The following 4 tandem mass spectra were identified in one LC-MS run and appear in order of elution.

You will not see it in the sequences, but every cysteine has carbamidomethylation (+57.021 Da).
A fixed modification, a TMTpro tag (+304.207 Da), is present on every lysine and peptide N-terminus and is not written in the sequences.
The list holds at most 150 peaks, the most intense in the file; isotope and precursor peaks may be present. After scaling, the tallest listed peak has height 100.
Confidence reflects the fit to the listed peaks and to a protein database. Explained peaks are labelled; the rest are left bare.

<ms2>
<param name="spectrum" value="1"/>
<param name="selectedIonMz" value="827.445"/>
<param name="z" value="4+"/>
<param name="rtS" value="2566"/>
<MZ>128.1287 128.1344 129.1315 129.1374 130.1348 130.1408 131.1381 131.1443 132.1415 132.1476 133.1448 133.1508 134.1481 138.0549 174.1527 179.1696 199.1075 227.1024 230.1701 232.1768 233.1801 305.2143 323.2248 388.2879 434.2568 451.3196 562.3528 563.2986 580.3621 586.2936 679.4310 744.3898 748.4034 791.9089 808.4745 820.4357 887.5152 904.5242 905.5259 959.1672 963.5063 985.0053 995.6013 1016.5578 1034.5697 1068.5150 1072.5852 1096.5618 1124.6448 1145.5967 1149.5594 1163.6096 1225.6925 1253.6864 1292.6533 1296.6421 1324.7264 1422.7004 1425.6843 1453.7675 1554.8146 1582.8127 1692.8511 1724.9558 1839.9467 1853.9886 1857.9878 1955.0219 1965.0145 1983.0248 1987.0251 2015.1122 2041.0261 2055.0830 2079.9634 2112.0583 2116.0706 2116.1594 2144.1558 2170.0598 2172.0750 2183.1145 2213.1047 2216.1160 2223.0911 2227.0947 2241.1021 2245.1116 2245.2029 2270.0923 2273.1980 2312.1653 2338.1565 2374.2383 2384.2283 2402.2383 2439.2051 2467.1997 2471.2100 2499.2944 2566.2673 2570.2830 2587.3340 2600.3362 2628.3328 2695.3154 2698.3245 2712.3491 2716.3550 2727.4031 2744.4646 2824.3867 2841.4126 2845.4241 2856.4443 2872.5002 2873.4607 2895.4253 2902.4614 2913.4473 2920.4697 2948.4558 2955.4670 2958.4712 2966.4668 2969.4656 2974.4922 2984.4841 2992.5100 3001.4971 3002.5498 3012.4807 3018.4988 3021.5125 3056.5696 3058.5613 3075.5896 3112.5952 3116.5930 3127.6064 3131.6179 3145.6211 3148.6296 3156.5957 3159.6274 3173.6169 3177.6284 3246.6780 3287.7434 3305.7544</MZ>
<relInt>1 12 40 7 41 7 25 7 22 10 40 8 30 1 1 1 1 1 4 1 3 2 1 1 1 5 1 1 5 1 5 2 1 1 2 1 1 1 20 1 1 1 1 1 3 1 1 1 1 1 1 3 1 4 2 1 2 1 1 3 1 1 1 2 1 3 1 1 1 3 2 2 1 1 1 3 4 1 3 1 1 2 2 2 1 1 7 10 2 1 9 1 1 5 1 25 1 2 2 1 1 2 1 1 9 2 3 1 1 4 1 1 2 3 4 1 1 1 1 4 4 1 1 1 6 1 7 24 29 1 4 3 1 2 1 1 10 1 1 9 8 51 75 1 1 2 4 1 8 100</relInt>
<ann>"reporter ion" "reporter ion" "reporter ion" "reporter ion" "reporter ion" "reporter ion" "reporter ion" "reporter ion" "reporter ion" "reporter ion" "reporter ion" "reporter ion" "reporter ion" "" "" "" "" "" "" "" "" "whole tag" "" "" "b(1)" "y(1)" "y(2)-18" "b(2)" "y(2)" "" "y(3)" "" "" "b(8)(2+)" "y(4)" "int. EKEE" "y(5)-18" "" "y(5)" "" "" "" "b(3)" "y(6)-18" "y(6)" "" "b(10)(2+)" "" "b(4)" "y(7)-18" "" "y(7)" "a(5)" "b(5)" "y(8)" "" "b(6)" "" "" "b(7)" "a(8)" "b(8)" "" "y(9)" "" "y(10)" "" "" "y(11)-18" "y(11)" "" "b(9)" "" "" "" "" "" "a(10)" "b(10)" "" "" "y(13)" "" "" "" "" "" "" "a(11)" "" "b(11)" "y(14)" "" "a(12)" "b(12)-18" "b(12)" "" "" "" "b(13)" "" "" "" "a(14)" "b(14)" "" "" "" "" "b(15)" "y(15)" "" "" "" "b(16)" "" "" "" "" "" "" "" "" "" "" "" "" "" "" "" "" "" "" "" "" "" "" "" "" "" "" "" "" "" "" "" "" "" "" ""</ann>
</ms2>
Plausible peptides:
  EEKEEAEEKEEEPEVEK 0.99
Modifications: only the fixed ones | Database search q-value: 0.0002 | Protein match: Neurofilament medium polypeptide (Nefm, P12839)

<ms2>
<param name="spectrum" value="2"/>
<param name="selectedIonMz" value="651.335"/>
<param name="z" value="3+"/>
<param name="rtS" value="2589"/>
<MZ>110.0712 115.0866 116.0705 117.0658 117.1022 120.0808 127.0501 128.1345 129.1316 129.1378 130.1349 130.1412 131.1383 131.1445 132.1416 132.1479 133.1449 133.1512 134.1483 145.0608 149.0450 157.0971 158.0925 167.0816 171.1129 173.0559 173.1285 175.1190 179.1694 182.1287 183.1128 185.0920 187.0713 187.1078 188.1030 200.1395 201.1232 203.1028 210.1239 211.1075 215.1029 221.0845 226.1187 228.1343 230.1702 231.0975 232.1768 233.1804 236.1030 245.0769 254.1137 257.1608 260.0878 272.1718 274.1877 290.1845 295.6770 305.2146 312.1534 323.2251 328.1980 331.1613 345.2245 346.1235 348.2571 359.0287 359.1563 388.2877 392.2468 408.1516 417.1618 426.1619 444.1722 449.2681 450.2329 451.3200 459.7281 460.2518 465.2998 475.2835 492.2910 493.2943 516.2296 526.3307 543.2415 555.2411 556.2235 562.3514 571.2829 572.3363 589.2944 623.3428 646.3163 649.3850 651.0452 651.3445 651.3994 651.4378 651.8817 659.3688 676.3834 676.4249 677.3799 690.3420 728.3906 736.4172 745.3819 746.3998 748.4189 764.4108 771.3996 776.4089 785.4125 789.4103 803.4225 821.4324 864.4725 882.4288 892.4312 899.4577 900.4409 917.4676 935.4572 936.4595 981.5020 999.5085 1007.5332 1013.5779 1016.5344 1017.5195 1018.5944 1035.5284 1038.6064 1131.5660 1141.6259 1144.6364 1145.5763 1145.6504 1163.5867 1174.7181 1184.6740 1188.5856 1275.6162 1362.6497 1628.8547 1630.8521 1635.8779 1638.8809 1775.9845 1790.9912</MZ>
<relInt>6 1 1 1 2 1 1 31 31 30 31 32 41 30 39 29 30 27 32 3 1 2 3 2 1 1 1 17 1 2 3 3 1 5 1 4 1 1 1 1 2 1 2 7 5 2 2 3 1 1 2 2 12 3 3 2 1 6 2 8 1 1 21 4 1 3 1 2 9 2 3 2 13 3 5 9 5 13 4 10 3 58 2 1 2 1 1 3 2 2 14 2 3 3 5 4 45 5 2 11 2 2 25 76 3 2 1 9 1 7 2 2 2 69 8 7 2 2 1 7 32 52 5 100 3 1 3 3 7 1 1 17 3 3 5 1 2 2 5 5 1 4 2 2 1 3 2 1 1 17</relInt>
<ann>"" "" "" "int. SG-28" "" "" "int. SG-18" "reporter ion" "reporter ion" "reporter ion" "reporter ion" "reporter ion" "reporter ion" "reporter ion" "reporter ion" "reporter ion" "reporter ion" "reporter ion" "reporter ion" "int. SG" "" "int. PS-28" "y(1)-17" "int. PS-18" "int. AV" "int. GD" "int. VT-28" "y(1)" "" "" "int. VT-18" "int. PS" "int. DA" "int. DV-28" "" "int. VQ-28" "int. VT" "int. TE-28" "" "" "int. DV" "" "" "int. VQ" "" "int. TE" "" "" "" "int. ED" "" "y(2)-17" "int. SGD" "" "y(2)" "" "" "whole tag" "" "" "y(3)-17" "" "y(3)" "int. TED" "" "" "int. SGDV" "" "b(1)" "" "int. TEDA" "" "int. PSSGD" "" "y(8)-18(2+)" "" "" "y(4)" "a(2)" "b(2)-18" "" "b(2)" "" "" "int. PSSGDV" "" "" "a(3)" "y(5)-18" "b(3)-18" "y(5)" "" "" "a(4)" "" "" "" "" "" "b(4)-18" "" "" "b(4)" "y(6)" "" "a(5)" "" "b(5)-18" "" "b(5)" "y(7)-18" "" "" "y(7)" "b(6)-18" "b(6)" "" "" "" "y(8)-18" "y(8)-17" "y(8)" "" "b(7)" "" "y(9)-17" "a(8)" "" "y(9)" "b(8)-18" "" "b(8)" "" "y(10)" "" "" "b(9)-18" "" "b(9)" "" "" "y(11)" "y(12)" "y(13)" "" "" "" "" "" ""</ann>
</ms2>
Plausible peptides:
  STPSSGDVQVTEDAVR 0.99
Modifications: only the fixed ones | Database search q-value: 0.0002 | Protein match: General transcription factor IIF subunit 1 (Gtf2f1, Q6AY96)

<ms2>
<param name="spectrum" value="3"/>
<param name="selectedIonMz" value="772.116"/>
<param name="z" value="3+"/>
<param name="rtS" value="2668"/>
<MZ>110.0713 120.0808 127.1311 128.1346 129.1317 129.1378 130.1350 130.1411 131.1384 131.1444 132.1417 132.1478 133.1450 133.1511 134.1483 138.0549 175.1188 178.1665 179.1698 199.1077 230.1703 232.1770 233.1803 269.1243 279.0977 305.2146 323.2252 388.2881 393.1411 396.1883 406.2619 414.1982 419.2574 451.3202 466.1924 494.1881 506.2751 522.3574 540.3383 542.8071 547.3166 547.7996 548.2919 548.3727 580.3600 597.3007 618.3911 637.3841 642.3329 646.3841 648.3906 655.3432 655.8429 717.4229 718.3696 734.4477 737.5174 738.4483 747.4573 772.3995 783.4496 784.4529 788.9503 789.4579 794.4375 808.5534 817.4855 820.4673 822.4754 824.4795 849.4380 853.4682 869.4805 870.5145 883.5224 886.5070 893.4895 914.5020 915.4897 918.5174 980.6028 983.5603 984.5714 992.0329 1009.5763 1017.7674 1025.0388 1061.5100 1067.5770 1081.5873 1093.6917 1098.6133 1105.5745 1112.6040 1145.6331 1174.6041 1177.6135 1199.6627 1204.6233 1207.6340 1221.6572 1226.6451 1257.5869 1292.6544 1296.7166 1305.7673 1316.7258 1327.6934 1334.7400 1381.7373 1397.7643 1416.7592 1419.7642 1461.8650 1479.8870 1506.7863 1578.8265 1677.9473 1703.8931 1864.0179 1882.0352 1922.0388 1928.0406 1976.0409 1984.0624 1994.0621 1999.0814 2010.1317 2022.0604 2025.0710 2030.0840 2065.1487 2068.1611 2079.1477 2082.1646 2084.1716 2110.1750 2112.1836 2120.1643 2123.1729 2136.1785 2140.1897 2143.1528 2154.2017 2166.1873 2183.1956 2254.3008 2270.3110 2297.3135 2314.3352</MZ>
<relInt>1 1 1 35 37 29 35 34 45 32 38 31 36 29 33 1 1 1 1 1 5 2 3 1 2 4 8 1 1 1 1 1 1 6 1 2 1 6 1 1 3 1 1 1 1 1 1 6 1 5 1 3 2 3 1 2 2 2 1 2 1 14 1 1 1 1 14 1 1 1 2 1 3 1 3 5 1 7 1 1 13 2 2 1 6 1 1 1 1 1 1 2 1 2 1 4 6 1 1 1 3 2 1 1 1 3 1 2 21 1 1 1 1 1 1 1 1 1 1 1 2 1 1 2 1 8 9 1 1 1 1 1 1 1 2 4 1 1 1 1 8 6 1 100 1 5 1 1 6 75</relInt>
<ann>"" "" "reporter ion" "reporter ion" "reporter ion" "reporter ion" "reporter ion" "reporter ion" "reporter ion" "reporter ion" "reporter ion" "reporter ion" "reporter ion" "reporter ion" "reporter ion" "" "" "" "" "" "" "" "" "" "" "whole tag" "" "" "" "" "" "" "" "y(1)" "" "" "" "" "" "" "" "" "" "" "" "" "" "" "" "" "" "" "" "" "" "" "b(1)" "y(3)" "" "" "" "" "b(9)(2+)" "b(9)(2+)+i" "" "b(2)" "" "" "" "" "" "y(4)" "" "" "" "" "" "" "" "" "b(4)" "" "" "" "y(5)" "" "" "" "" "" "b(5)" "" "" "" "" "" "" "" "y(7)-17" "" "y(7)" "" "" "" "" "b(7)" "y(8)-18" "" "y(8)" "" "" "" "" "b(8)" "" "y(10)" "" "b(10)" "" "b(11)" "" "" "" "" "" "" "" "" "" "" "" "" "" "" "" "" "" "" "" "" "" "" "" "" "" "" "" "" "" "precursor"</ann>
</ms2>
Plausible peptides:
  KAGDLPDRDTWK 0.90
Modifications: only the fixed ones | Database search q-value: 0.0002 | Protein match: Sodium- and chloride-dependent GABA transporter 1 (Slc6a1, P23978)

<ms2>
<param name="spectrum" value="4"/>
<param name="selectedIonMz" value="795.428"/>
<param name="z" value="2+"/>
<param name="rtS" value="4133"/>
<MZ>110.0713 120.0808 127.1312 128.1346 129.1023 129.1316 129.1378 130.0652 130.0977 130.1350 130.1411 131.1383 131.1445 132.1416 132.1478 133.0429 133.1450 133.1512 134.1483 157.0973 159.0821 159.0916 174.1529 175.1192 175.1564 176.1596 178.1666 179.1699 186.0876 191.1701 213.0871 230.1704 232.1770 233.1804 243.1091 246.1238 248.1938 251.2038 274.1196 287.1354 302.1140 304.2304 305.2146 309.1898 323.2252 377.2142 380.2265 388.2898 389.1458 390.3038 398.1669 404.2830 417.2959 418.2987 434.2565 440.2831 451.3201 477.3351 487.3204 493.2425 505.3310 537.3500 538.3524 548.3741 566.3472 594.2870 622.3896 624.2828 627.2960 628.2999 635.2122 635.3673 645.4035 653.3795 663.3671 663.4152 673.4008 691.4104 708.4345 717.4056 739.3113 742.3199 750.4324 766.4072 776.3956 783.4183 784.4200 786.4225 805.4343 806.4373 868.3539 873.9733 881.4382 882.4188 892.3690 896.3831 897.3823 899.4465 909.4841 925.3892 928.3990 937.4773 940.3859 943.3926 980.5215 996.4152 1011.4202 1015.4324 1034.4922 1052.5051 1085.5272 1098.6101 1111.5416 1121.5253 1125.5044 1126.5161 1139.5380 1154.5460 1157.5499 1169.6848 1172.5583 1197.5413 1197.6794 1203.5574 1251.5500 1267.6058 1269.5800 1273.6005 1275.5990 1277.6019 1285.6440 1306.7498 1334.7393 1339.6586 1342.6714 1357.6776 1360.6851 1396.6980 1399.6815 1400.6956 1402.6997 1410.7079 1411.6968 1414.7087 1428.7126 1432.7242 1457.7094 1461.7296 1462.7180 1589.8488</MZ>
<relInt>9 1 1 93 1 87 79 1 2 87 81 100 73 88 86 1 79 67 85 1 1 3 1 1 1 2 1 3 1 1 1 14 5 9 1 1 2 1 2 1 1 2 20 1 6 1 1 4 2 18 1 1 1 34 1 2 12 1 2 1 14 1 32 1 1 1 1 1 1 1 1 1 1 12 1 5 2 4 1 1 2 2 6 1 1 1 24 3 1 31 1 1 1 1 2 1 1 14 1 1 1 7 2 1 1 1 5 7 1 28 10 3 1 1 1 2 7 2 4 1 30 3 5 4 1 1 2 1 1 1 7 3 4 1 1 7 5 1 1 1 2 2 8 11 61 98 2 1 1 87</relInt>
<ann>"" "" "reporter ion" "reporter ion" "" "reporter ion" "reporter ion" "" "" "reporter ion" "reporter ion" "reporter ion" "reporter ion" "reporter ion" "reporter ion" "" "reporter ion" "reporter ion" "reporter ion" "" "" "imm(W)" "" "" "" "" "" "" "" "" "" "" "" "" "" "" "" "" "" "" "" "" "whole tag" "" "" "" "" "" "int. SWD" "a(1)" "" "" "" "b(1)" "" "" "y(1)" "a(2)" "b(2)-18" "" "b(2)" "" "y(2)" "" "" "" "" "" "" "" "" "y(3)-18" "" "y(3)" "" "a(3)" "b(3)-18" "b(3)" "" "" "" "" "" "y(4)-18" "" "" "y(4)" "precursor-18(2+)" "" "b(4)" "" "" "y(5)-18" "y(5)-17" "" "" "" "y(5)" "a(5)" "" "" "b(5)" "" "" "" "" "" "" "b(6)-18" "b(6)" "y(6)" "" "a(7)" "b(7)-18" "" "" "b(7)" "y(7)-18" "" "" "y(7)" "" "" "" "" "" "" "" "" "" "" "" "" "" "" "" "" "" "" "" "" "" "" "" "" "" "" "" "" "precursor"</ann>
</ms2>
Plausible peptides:
  ISWDMDSK 0.99
Modifications: only the fixed ones | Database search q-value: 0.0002

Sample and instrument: The material is from Rattus norvegicus. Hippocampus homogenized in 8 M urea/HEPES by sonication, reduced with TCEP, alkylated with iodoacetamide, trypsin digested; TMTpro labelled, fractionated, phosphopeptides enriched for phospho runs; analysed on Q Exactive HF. Sample details: material: hippocampus; time: aged (70 weeks old at start); tmt mix: ethanol gavage and water gavage rats; fraction: 7. Digestion enzyme: trypsin. The instrument was Q Exactive HF.